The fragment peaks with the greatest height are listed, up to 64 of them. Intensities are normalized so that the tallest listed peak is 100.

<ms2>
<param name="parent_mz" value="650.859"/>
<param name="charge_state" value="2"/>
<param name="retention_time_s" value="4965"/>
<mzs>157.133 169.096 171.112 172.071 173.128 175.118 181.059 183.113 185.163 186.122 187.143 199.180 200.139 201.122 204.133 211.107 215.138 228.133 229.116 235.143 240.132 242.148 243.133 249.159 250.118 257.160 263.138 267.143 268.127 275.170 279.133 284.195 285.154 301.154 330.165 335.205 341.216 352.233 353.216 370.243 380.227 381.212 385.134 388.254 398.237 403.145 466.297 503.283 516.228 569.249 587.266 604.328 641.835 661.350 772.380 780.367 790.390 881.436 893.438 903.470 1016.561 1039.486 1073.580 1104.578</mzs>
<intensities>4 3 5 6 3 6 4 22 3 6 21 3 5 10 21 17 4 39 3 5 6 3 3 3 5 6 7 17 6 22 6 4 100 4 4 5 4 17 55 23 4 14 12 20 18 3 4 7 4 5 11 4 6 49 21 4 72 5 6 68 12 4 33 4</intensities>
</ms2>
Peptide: LNGLIEGTDLAGK, probability 99%
Modifications: none; Chemical formula: C56H97N15O20; Intensity explained: 71%; Backbone bonds with an ion: 10 of 12; Order not shown by the fragments: L1-N2, G12-K13
Fragment annotation: int GL at 171.112, int NG at 172.071, y2-H2O at 186.122, a2 at 200.139, int DL-CO at 201.122, y2 at 204.133, b2-NH3 at 211.107, int IE-CO at 215.138, b2 at 228.133, int DL at 229.116, int LAG at 242.148, int IE at 243.133, a3 at 257.160, b3-H2O at 267.143, b3-NH3 at 268.127, y3 at 275.170, int GLI at 284.195, b3 at 285.154, int TDL at 330.165, y4-H2O at 370.243, b4-H2O at 380.227, b4-NH3 at 381.212, y4 at 388.254, b4 at 398.237, int EGTD at 403.145, y5 at 503.283, y6 at 604.328, y7 at 661.350, y8-H2O at 772.380, y8 at 790.390, y9 at 903.470, y10 at 1016.561, y11 at 1073.580

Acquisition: Peptides were generated by digestion with trypsin. Source instrument: Q Exactive.